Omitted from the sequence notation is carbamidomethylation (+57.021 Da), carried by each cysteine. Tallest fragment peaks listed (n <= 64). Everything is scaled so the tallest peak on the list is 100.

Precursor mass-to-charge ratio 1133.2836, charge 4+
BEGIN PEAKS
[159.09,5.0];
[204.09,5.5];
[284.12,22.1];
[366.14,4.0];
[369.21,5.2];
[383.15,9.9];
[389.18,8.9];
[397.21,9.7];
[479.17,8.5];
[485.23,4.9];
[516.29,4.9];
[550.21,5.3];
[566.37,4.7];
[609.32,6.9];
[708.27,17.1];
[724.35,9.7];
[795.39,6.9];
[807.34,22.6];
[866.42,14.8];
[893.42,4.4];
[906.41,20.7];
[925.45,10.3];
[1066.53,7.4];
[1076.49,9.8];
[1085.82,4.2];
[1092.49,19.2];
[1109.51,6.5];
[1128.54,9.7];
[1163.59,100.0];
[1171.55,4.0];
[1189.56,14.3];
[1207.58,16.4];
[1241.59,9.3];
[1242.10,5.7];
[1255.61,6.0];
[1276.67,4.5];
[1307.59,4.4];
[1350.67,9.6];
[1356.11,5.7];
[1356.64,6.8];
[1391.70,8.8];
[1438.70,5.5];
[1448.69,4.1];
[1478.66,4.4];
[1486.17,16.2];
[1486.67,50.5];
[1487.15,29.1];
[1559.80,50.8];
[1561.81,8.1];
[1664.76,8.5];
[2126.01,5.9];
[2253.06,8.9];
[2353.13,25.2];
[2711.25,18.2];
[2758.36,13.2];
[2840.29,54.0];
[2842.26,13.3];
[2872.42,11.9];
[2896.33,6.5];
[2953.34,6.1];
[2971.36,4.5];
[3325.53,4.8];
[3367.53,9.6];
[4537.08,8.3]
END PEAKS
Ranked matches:
* LK[Formyl]ECCEKPLLEKSHCIAEVENDEMPADLPSLAADFVESK, very weak
* LKECCEKPLLEK[Formyl]SHCIAEVENDEMPADLPSLAADFVESK, very weak
* [Formyl]-LKECCEKPLLEKSHCIAEVENDEMPADLPSLAADFVESK, very weak
Observed mass: 4529.105 Da
Peak labels under the best match:
mz,ion
609.32,y5
724.35,y6
795.39,y7
866.42,y8
1066.53,y10
1163.59,y11
1276.67,y12
1391.70,y13
1559.80,y15
2353.13,b19
1241.59,b20 2+
2711.25,b22
1356.11,b22 2+
2840.29,b23
2971.36,b24
1486.17,b24 2+
3367.53,b28
1478.66,y27-H2O 2+
2953.34,b24-H2O
284.12,int. PAD
369.21,int. PSLA
397.21,int. PADL
1486.67,b24 2+ iso1

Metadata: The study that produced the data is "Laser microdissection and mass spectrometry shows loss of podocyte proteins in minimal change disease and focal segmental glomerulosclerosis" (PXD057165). Organism of origin: Homo sapiens. Sample details: material: kidney glomeruli (laser-microdissected, FFPE biopsy); clinical group: membranous nephropathy. Digestion: trypsin. Spectra from Q Exactive.